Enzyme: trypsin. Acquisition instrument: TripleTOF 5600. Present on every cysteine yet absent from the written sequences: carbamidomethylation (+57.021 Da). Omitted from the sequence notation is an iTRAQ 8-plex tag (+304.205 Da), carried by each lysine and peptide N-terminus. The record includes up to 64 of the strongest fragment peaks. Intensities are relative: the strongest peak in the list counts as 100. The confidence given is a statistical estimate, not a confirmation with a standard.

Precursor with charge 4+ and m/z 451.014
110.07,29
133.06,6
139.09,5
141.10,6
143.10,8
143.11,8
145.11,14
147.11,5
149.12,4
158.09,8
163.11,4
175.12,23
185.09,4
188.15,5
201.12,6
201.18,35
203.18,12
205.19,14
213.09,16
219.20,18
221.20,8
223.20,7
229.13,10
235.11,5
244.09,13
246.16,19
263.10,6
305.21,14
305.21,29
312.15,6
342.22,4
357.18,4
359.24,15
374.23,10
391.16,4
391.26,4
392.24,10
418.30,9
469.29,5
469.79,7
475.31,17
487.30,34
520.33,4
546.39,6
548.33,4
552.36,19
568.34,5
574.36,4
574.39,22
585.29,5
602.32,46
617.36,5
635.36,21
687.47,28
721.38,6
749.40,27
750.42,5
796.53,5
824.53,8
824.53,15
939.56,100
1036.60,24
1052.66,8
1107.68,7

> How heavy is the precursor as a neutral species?
1800.027 Da = 4 × (m/z − 1.00728).

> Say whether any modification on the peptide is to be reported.
No, none.

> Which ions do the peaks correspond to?
* 158.09 = y1-NH3
* 175.12 = y1
* 229.13 = y2-NH3
* 246.16 = y2
* 305.21 = whole tag
* 342.22 = y3-NH3
* 357.18 = int(DQL)
* 359.24 = y3
* 391.16 = int(FDQ)
* 392.24 = b1
* 487.30 = y4
* 585.29 = y5-NH3
* 602.32 = y5
* 749.40 = y6
* 824.53 = b2
* 939.56 = b3
* 1052.66 = b4

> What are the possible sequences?
SKDIFDQLAR (confidence 99%)

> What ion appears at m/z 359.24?
The signal at m/z 359.24 corresponds to y3, namely the last 3 residues (LAR), charge 1+.

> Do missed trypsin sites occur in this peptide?
1, after K2.

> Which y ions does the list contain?
y1, y2, y3, y4, y5 and y6.